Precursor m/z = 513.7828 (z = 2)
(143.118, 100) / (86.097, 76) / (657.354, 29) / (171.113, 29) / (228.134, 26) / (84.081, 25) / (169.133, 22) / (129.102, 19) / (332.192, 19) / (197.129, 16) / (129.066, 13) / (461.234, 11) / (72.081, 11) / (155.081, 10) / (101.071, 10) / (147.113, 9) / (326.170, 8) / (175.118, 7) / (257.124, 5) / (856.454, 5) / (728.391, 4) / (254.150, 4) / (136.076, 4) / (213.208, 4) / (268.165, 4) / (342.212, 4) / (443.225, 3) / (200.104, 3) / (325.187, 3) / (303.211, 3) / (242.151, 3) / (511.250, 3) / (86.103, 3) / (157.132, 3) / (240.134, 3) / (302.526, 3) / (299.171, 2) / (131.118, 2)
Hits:
1. GLGAAPVEGQK [near certain, 99%]
PTMs: none; Calculated monoisotopic mass: 1025.5506 Da; Bonds covered: 7 of 10; Observed mass: 1025.551 Da
Ion assignments: 147.113 [y1 +K], 332.192 [y3 +GQ], 461.234 [y4 +E], 657.354 [y6 +PV], 728.391 [y7 +A], 856.454 [y9 +GA], 171.113 [b2 +GL], 228.134 [b3 +G], 299.171 [b4 +A], 129.102 [y1-H2O], 443.225 [y4-H2O], 143.118 [a2], 129.066 [internal GA], 169.133 [internal PV-CO], 197.129 [internal PV], 200.104 [internal GAA], 240.134 [internal AAP], 242.151 [internal LGA], 268.165 [internal APV], 326.170 [internal PVE], 511.250 [internal PVEGQ], 72.081 [imm. V], 84.081 [imm. K-NH3], 86.097 [imm. L/I], 101.071 [imm. Q]

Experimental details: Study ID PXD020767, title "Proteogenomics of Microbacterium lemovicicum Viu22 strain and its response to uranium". The biological source of the sample is Microbacterium sp. LEw-1055. Sample details: strain: Viu22. The proteins were cleaved with trypsin. MS instrument: Q Exactive HF.